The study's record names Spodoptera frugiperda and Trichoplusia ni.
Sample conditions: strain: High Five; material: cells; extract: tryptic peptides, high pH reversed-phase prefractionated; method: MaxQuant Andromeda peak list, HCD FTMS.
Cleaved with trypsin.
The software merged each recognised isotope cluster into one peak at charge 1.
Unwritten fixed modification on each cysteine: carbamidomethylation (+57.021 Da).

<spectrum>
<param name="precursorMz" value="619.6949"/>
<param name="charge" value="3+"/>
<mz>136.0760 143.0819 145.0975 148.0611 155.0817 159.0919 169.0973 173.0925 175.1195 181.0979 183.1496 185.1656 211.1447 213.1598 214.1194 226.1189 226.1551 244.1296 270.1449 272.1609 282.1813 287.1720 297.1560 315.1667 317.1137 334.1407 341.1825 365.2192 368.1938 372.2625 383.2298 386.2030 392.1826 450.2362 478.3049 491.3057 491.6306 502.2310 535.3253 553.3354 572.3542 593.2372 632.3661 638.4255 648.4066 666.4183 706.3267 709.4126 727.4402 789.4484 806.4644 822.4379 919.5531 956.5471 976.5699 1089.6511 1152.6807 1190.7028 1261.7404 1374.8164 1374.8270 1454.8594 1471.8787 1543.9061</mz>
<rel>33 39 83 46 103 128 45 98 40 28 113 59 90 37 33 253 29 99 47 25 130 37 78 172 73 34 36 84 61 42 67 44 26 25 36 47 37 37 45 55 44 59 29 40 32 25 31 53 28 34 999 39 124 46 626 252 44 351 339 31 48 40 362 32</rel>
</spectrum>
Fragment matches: 175.1195 y1 +R; 572.3542 y5; 709.4126 y6 +H; 806.4644 y7 +P; 919.5531 y8 +L; 976.5699 y9 +G; 1089.6511 y10 +L; 1190.7028 y11 +T; 1261.7404 y12 +A; 1374.8164 y13 +L; 1471.8787 y14 +P; 173.0925 b2 +AT; 244.1296 b3 +A; 315.1667 b4 +A; 386.2030 b5 +A; 1454.8594 y14-NH3; 727.4402 y14-H2O++; 155.0817 b2-H2O; 226.1189 b3-H2O; 297.1560 b4-H2O; 368.1938 b5-H2O; 145.0975 a2; 287.1720 a4; 143.0819 AA internal; 169.0973 AP internal; 183.1496 PL-CO internal; 185.1656 VL-CO internal; 211.1447 PL internal; 213.1598 VL internal; 214.1194 AAA internal; 272.1609 TLG internal; 282.1813 APL internal; 383.2298 PLAT internal; 553.3354 PLATLG internal
Possible sequences:
* ATAAAPLATLGLPHNAVLR, probability 99%
Modifications: none; Theoretical neutral mass: 1856.0632 Da; Precursor error: -0.2 ppm; Share of listed intensity explained: 79%; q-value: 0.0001; Precursor neutral mass: 1856.063 Da